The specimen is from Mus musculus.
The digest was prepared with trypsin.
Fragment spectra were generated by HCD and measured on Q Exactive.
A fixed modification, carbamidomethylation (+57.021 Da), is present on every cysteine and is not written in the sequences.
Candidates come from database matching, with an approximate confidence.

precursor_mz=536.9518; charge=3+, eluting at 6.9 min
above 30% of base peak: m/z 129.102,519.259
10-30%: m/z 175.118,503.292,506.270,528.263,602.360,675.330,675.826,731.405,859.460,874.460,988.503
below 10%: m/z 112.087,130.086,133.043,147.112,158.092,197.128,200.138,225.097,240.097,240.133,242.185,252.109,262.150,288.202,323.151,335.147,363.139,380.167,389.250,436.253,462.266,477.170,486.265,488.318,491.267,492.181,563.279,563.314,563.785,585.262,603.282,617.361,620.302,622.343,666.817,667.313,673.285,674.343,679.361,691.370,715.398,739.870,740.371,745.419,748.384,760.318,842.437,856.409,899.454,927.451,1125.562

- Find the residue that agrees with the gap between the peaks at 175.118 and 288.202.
  The gap equals 113.084 and corresponds to leucine or isoleucine (L/I), which has a residue mass of 113.084.

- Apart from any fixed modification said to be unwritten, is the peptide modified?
  No, none.

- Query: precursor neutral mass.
  Neutral mass = 3 × (m/z − 1.00728) = 1607.834 Da.

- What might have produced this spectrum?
  1. LKQNHEQEVNTLR [secure, 99%]

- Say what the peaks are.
  175.118 y1
503.292 y4
859.460 y7
675.826 y11-NH3^2
602.360 y5
988.503 y8
731.405 y6
675.330 y11-H2O^2
748.384 y12^2
563.785 y9^2+i
112.087 imm(R-NH3)
563.279 y9^2
389.250 y3
842.437 y7-NH3
158.092 y1-NH3
288.202 y2
1125.562 y9
740.371 y12-NH3^2+i
486.265 y4-NH3
242.185 b2
380.167 QNH internal
739.870 y12-NH3^2
620.302 y10^2

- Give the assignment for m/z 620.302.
  Peak at m/z 620.302, assigned y10^2: the last 10 residues (NHEQEVNTLR), charge 2+.